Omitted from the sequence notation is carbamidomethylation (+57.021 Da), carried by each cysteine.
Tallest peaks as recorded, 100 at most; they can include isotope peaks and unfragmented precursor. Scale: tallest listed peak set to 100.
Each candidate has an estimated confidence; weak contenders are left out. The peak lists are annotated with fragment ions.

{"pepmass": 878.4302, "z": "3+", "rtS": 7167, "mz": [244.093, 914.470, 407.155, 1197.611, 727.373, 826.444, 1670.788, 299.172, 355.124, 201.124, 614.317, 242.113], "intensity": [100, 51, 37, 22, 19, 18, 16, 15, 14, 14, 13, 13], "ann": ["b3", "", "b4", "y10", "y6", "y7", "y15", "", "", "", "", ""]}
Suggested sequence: DGAYIATSAIADTSVEEIVHQMVGR
P(correct): 90%
Mods: none
Molecular formula: C112H181N31O40S
Calculated mass: 2632.2803 Da
Matched intensity: 64%
Bonds covered: 6 of 24
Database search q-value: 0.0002
Order not shown by the fragments: D1-A3, I5-I10, A11-V15, E16-I18, H20-R25

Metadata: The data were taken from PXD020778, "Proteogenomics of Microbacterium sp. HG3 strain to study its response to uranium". Derived from Microbacterium sp. Experimental condition: strain: HG3. Proteolysis was carried out with trypsin. Data acquired on Q Exactive HF.